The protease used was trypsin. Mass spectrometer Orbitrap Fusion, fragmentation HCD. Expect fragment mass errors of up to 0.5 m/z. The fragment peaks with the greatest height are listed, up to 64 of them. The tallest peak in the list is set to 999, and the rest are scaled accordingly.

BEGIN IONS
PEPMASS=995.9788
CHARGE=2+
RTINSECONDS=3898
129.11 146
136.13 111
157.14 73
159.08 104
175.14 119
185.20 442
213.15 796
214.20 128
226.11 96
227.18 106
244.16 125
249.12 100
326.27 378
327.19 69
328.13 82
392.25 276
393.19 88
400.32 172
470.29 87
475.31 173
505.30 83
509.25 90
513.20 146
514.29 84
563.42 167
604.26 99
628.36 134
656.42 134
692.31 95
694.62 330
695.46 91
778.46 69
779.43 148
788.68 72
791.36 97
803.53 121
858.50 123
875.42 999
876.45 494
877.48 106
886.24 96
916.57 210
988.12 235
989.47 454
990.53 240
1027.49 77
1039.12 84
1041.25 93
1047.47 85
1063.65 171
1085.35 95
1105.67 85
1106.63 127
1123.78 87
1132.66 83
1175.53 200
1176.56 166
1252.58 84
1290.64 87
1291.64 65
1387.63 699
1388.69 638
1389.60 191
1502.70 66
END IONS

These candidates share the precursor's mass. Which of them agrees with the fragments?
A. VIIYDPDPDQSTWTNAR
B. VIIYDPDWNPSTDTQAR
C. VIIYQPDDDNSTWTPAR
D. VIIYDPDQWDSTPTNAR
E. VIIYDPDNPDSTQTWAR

B, sequence VIIYDPDWNPSTDTQAR. In terms of matched b and y ions, the counts are 9 for A, 13 for B, 5 for C, 10 for D and 10 for E.

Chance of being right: 0.99
Peaks accounted for:
* 175.14 = y1
* 475.31 = y4
* 778.46 = y7
* 875.42 = y8
* 989.47 = y9
* 1175.53 = y10
* 1290.64 = y11
* 1387.63 = y12
* 694.62 = y12++
* 1502.70 = y13
* 213.15 = b2
* 326.27 = b3
* 604.26 = b5
* 157.14 = y1-H2O
* 185.20 = a2
* 136.13 = imm(Y)
* 159.08 = imm(W)
* 876.45 = y8 13C
* 990.53 = y9 13C
* 1176.56 = y10 13C
* 1291.64 = y11 13C
* 1388.69 = y12 13C